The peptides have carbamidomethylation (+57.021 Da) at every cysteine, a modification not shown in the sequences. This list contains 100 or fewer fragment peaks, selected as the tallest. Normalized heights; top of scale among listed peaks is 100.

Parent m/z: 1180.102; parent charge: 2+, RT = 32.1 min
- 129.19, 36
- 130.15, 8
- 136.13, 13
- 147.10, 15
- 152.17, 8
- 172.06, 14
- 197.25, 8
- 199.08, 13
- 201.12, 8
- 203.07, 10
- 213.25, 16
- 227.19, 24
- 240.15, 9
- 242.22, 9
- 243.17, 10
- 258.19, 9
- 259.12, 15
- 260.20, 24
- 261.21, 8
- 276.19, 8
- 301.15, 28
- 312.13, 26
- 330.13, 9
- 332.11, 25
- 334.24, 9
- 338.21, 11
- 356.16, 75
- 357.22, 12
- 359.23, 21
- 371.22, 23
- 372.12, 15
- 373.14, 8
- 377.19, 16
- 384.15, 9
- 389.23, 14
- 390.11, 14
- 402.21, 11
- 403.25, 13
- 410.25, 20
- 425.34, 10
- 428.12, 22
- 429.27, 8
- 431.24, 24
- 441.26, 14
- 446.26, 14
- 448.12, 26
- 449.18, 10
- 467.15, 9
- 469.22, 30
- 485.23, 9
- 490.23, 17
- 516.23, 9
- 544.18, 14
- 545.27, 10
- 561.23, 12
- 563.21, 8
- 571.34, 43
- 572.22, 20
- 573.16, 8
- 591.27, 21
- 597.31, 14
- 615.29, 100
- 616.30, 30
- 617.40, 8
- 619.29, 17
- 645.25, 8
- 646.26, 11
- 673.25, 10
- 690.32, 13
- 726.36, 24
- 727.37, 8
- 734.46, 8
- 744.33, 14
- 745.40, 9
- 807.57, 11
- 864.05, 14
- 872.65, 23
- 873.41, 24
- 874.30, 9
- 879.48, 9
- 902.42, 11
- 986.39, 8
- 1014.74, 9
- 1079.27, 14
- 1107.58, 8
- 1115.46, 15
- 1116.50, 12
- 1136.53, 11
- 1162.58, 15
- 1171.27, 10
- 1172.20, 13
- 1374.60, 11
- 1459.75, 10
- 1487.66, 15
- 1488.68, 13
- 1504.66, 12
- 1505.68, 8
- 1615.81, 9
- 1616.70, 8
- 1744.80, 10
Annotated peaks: 147.10: y1 +K, 260.20: y2 +I, 389.23: y3 +E, 615.29: y5 +PE, 744.33: y6 +E, 807.57: y14^2+, 1014.74: y18^2+, 1079.27: y19^2+ +E, 203.07: b2 +SD, 332.11: b3 +E, 431.24: b4 +V, 544.18: b5 +L, 902.42: b8 +SDR, 1115.46: b10 +VN, 1374.60: b13 +AST, 1487.66: b14 +L, 1615.81: b15 +K, 1744.80: b16 +E, 129.19: y1-18, 242.22: y2-18, 243.17: y2-17, 371.22: y3-18, 597.31: y5-18, 726.36: y6-18, 403.25: a4, 516.23: a5, 1459.75: a14, 1171.27: precursor-18^2+, 616.30: y5 isotope, 1116.50: b10 isotope, 1488.68: b14 isotope, 1616.70: b15 isotope
Putative peptide: SDEVLSDRVNASTLKEPEEIK (99%)
Matched intensity: 37% | Backbone bonds with an ion: 14 of 20 | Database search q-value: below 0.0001 | Source protein: Glycine--tRNA ligase beta subunit (glyS, P67031) | Position in protein: 593-613 | Taxon: Escherichia coli | Order taken from the database: S1-D2, S6-D7, V9-N10, A11-T13, P17-E18

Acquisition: This sample is of Escherichia coli origin. Conditions of this sample: material: cell pellet; medium: Mueller-Hinton II broth; time: overnight culture. The peptides come from proteins digested with trypsin. Acquisition: HCD on Orbitrap Fusion Lumos. Fragments were measured at unit resolution, so match them within 0.5 m/z.